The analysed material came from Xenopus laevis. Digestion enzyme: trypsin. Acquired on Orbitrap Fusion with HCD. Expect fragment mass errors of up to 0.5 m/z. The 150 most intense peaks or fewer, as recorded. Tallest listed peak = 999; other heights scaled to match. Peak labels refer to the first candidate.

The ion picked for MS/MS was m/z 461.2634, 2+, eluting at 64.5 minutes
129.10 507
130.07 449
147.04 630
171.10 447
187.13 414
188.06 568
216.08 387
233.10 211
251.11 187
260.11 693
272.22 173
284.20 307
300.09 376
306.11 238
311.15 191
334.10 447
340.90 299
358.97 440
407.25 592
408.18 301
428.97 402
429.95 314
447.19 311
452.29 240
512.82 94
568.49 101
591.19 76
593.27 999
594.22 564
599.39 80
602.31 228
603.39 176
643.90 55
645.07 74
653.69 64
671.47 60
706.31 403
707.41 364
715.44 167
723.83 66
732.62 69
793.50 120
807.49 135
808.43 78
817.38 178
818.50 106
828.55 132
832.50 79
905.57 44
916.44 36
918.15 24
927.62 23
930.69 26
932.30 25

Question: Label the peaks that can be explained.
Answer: 147.04 is y1, 260.11 is y2, 407.25 is y3, 593.27 is y4, 706.31 is y5, 807.49 is y6, 216.08 is b2, 129.10 is y1-18, 311.15 is b3-18, 188.06 is a2, 452.29 is p-18^2, 808.43 is y6 13C

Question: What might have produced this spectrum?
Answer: NTIWFLK 0.99